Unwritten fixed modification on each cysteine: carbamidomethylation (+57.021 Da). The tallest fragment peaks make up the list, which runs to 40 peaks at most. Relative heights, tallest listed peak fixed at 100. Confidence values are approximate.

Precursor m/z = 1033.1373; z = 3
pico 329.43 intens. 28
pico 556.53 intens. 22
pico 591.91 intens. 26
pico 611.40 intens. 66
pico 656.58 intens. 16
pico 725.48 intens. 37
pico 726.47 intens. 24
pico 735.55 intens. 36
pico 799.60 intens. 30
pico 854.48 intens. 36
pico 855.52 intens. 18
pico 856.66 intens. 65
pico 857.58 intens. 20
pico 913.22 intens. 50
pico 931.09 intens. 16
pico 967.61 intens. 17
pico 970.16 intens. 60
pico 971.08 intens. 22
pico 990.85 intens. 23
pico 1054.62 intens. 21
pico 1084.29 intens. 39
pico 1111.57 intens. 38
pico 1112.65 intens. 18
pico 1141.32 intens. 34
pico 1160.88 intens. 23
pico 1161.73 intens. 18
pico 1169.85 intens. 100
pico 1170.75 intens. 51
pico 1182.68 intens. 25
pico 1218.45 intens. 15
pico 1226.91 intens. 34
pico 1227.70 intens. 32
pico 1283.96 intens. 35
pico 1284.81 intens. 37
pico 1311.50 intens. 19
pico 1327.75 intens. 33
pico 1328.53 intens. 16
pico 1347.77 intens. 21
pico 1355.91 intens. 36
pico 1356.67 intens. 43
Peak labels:
y3 +PGR 329.43
y6 +PGK 611.40
y7 +N 725.48
y8 +E 854.48
y9 +I 967.61
y10 +S 1054.62
y11 +G 1111.57
y11++ 556.53
y12 +A 1182.68
y12++ 591.91
y13++ +E 656.58
y15++ +SA 735.55
y16++ +Q 799.60
y17++ +N 856.66
y18++ +L 913.22
y19++ +N 970.16
y21++ +NN 1084.29
y22++ +N 1141.32
y23++ +G 1169.85
y24++ +N(deam) 1226.91
y26++ +SN 1327.75
y27++ +G 1355.91
y30+++ +GSN 990.85
y25++ or b27-H2O++ 1283.96
y8 iso1 855.52
y11 iso1 1112.65
Likeliest peptide: AGGSNGSNN(deam)GNNNNLNQSAEAGSIENPGKPGR
Chance of being right: 30%
Other candidates: AGGSNGSNNGN(deam)NNNLNQSAEAGSIENPGKPGR (confidence 15%); AGGSNGSNNGNNN(deam)NLNQSAEAGSIENPGKPGR (confidence 15%); AGGSNGSNNGNNNNLN(deam)QSAEAGSIENPGKPGR (confidence 10%)
Observed mass: 3096.390 Da

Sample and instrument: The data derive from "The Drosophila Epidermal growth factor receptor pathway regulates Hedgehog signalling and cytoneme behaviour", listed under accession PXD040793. The sample analysed here came from Drosophila melanogaster. Recorded for this sample: material: whole larvae; genotype: act-Gal4, Gal80ts > UAS-Ihog-RFP; treatment: RFP-Trap pull-down of Ihog-RFP; time: 18 h transgene expression; extract: RFP-Trap immunoprecipitate. Proteolysis was carried out with trypsin. Spectra were acquired by CID fragmentation; the instrument was LTQ Orbitrap Velos. Fragment m/z values are accurate only to about 0.5.